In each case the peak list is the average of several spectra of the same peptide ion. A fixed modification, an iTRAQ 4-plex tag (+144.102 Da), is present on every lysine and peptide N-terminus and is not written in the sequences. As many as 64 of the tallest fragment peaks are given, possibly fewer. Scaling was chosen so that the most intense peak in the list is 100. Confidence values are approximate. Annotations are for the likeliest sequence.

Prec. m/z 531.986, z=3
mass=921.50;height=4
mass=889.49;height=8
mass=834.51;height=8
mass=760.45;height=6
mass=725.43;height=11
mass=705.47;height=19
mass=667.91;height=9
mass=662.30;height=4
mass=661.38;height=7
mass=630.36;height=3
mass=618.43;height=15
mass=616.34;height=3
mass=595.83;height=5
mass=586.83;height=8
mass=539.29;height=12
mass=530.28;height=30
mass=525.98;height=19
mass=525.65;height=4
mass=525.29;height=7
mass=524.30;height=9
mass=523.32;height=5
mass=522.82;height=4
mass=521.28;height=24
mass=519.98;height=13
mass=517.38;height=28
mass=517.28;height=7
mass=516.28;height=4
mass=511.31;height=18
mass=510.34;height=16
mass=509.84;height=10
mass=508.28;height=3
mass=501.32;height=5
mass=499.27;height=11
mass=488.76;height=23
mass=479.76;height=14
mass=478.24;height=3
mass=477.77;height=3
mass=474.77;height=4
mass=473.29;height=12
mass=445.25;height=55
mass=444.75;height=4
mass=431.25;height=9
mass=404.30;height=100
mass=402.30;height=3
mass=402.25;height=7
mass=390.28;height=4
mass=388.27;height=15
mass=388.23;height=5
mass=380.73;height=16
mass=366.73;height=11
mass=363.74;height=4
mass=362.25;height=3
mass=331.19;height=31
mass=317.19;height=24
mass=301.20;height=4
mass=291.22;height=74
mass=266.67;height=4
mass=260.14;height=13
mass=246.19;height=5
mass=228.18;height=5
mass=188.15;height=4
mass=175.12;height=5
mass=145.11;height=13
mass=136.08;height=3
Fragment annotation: 145.11 is cleaved tag, 260.14 is b1, 266.67 is b2^2, 291.22 is y1, 331.19 is b3^2, 380.73 is b4^2, 402.25 is internal KE, 404.30 is y2, 445.25 is b5^2, 479.76 is b6-H2O^2, 488.76 is b6^2, 501.32 is internal KEV, 517.38 is y3, 525.98 is p-H2O^3, 530.28 is b7-H2O^2, 539.29 is b7^2, 586.83 is b8-H2O^2, 595.83 is b8^2, 618.43 is y4, 630.36 is internal KEVE, 661.38 is b3, 667.91 is y9^2, 705.47 is y5, 760.45 is b4, 834.51 is y6, 889.49 is b5
Sequences that fit:
1. DKEVESTIIK [very high, 99%]
Matched intensity: 65%
Cleavages seen: 9 of 9
Order taken from the database: none

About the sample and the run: Organism(s): Plasmodium falciparum. Precursors were fragmented using HCD.